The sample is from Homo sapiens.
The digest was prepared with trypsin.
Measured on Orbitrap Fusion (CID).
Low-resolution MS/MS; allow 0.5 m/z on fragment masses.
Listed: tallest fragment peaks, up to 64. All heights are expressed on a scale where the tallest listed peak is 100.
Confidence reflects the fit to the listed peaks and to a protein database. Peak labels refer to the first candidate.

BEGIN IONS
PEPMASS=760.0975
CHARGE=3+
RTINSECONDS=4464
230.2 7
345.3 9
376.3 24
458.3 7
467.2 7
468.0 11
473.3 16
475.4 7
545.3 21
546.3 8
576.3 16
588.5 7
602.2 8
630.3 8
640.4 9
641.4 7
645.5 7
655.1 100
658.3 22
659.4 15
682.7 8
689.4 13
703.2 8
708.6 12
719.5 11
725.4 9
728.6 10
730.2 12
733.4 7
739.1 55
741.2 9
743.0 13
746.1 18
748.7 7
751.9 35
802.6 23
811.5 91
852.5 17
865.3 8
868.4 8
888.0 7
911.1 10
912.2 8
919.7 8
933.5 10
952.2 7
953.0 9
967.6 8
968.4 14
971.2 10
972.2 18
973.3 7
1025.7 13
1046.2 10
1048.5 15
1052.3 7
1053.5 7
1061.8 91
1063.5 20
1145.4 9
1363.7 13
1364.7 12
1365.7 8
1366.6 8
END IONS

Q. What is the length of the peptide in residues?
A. A total of 15 residues.

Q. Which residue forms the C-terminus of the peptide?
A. K (lysine).

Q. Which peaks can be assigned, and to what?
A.
y(1) +K[TMT6plex]	376.3
y(3) +AE	576.3
y(4) +K[TMT6plex]	933.5
y(4)++	467.2
y(13)++	911.1
y(14)++ +L	967.6
b(1) +[TMT6plex]-D	345.3
b(2) +L	458.3
b(3) +S	545.3
b(4) +I	658.3
b(13)++	888.0
b(14)++ +E	952.2
b(4)-H2O	640.4
b(3) iso1	546.3

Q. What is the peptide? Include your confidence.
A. [TMT6plex]-DLSIPTDASSEK[TMT6plex]AEK[TMT6plex] (firm, 99%)

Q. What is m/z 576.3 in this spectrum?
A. m/z 576.3 represents y(3), namely the last 3 residues (AEK), charge 1+.

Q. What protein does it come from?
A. Microtubule-associated protein 2 (MAP2, P11137), residues 1003 to 1017.